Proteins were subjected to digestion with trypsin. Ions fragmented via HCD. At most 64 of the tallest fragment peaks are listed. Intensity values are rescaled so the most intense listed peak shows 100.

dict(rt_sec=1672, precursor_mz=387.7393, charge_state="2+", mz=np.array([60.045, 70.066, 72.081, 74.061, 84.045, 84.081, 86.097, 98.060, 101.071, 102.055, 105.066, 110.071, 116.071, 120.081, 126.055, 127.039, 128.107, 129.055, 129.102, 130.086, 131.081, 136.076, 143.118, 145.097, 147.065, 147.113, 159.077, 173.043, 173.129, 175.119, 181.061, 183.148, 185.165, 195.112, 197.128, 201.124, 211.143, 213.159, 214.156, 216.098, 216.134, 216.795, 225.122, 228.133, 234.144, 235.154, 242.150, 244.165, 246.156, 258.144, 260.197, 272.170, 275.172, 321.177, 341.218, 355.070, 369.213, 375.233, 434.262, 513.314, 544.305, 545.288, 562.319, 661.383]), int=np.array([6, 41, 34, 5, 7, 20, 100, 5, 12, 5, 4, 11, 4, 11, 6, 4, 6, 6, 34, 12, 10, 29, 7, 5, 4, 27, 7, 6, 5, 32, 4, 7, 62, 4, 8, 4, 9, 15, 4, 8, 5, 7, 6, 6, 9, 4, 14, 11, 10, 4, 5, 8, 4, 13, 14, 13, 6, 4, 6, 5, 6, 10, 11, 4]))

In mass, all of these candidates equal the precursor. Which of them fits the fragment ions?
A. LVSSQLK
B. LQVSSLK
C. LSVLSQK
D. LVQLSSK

LVQLSSK, option D. Matching b and y ions: 5 for A, 6 for B, 4 for C and 8 for D.

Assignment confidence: near certain, 99%
Fragment ions: 60.045 -> imm S | 72.081 -> imm V | 84.045 -> imm Q-NH3 | 84.081 -> imm K-NH3 | 86.097 -> imm L/I | 101.071 -> imm Q | 129.102 -> y1-H2O+ | 130.086 -> y1-NH3+ | 147.113 -> y1+ | 173.129 -> int LS-CO | 185.165 -> a2+ | 201.124 -> int LS | 213.159 -> b2+ | 214.156 -> int QL-CO | 216.134 -> y2-H2O+ | 228.133 -> int VQ | 234.144 -> y2+ | 242.150 -> int QL | 321.177 -> y3+ | 341.218 -> b3+ | 434.262 -> y4+ | 544.305 -> y5-H2O+ | 545.288 -> y5-NH3+ | 562.319 -> y5+ | 661.383 -> y6+